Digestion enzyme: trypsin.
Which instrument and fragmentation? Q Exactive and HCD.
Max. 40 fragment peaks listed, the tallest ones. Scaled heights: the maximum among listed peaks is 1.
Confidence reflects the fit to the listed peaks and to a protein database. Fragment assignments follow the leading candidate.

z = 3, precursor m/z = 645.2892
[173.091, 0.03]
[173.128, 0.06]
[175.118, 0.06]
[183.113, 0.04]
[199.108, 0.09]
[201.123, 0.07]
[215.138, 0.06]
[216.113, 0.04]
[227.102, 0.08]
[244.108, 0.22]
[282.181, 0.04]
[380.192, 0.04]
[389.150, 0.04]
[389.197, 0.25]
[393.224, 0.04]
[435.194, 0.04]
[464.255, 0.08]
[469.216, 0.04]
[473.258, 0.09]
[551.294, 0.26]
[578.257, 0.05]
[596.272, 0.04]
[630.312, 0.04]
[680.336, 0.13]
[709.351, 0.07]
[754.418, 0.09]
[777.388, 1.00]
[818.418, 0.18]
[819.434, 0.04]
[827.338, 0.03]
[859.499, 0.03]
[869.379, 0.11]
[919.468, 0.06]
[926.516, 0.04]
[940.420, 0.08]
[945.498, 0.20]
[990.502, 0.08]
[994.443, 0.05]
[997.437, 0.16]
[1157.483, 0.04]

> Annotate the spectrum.
175.118 y1 +R | 393.224 y3 +AF | 464.255 y4 +A | 551.294 y5 +S | 680.336 y6 +E | 777.388 y7 +P | 389.197 y7²⁺ | 469.216 y8²⁺ +C(cam) | 994.443 y9 +G | 596.272 b5 | 709.351 b6 +L | 869.379 b7 +C(cam) | 435.194 b7²⁺ | 940.420 b8 +A | 997.437 b9 +G | 1157.483 b10 +C(cam) | 380.192 y7-H2O²⁺ | 578.257 b5-H2O | 215.138 a2 | 173.128 internal SL-CO | 183.113 internal SL-H2O | 199.108 internal PE-CO | 201.123 internal SL | 227.102 internal PE

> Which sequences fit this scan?
1. IEEHSLC(cam)AGC(cam)PESAAFR	very strong, 99%

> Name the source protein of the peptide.
Ferredoxin oxidoreductase beta subunit (forB1, O67255), residues 46 to 62.

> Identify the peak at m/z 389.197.
It is y7²⁺ at m/z 389.197: the last 7 residues (PESAAFR), charge 2+.

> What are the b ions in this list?
b5, b6, b7, b8, b9 and b10.

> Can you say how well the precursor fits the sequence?
The error is 0.0 ppm relative to the theoretical m/z of 645.2892.